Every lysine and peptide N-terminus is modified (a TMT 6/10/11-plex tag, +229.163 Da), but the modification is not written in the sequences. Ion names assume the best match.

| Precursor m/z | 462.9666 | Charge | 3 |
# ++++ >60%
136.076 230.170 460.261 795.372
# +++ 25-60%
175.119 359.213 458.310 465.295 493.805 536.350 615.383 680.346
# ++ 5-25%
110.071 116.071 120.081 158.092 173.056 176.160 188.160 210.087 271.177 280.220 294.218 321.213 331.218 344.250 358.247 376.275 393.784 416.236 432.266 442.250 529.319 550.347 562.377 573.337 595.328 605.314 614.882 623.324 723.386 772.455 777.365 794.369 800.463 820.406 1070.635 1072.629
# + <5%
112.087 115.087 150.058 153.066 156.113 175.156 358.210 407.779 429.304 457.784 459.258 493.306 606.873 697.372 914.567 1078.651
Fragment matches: 230.170 = tag ion; 175.119 = y1; 493.805 = b5(2+); 458.310 = y4; 465.295 = b4(2+); 550.347 = b6(2+); 158.092 = y1-17; 271.177 = y2-17; 358.247 = b2(2+); 573.337 = y5; 294.218 = b1(2+); 800.463 = y7; 112.087 = Imm-R-17; 407.779 = b3(2+)
Top hit: KQVDGLIR
Assignment confidence: 99%
Runners-up: none
Precursor error: +1.4 ppm
Intensity explained: 31%
Bond coverage: 7 of 7
Neutral mass: 1385.878 Da

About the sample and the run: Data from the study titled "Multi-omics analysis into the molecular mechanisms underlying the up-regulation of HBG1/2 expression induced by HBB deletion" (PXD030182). Species sampled: Homo sapiens. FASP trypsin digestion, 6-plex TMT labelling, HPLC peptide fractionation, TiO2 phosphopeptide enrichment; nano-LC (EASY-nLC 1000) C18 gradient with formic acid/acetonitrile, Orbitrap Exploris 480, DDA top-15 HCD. Recorded for this sample: strain: HUDEP2; material: cells; mixed conditions: wild type and HBB knockout. The peptides result from digestion with trypsin. Precursor fragmentation: HCD.